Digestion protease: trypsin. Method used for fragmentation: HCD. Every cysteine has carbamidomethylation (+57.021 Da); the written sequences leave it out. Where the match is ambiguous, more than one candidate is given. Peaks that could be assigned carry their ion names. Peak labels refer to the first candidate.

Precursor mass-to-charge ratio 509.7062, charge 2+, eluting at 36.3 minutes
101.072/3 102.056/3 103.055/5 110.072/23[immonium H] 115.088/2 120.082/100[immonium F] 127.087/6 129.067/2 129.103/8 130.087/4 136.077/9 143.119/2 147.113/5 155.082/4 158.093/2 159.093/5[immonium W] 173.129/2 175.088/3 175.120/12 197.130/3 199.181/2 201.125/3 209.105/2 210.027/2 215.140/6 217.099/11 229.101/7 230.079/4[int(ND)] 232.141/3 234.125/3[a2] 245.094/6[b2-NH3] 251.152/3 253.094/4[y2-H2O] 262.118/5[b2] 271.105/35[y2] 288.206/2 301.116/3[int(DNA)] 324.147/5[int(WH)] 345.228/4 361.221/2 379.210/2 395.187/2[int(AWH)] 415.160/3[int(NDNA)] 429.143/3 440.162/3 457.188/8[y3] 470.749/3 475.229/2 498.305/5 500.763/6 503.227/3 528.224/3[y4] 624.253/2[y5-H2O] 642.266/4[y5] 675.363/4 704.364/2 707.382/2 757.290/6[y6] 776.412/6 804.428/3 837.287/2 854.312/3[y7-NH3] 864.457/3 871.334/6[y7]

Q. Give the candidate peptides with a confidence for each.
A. FNDNAWHD (0.99)

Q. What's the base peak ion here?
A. m/z: 120.082 | Ion: immonium F | Description: the immonium ion of phenylalanine

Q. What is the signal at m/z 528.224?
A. m/z 528.224, ion y4, the last 4 residues (AWHD), charge 1+.